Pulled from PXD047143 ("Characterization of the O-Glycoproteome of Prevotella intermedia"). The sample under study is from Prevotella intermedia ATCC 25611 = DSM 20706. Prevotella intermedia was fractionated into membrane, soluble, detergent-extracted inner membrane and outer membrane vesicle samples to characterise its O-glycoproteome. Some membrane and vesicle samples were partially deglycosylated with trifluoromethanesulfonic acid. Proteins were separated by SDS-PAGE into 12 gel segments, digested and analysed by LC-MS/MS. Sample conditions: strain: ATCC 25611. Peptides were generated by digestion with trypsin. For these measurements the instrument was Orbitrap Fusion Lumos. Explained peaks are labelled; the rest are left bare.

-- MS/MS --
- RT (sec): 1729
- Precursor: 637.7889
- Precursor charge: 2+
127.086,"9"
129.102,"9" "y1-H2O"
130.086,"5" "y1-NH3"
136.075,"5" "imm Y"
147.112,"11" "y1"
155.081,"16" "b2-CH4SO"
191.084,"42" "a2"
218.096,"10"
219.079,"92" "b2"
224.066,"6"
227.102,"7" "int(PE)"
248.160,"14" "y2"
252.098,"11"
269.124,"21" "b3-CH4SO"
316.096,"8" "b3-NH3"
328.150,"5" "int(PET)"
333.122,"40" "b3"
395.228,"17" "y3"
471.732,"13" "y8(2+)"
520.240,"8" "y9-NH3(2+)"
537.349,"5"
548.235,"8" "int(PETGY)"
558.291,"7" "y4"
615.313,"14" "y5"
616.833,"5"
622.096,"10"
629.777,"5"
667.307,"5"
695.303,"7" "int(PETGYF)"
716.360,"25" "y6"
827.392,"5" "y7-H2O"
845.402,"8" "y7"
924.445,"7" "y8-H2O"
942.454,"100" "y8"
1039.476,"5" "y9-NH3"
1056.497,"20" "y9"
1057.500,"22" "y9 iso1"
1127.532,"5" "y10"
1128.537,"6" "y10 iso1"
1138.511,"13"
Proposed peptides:
* M[+15.9949]ANPETGYFTK (99%)
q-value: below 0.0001; Measured neutral mass: 1273.563 Da; Order not shown by the fragments: none